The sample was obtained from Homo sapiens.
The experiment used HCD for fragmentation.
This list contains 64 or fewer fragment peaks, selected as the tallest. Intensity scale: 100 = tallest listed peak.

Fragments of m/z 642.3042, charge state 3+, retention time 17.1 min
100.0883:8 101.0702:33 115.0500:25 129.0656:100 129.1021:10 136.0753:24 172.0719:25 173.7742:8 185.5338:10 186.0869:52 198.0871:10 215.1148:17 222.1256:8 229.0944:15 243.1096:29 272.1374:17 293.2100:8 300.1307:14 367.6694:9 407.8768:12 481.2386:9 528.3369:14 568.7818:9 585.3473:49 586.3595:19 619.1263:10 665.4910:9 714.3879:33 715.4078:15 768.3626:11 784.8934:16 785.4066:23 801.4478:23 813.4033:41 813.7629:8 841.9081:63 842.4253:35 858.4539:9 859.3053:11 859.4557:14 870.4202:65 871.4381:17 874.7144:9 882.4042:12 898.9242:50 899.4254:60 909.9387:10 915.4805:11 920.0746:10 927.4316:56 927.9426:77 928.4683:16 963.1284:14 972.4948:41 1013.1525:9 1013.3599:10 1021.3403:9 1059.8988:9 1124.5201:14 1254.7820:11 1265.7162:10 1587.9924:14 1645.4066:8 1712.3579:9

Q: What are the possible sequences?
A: AGGGGGGGRYYGGGSEGGRAPK 0.99

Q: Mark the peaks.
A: {"a2": 101.0702, "GG internal": 115.0500, "b2": 129.0656, "y1-H2O": 129.1021, "Imm-Y": 136.0753, "GGG internal": 172.0719, "b3": 186.0869, "a4": 215.1148, "GGGG internal": 229.0944, "b4": 243.1096, "a5": 272.1374, "b5": 300.1307, "y6": 585.3473, "y7": 714.3879, "y16 2+": 784.8934, "y17 2+": 813.4033, "y18 2+": 841.9081, "y9": 858.4539, "y19 2+": 870.4202, "y20 2+": 898.9242, "y20 2+ 13C": 899.4254, "y10": 915.4805, "y21 2+": 927.4316, "y11": 972.4948}

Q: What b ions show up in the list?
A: b2, b3, b4 and b5.

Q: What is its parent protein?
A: Heterogeneous nuclear ribonucleoprotein L (HNRNPL, P14866), residues 38 to 59.

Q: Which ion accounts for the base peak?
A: m/z 129.0656 is labelled b2, which refers to the first 2 residues (AG), charge 1+.

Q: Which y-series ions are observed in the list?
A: y6, y7, y9, y10, y11, y16, y17, y18, y19, y20 and y21.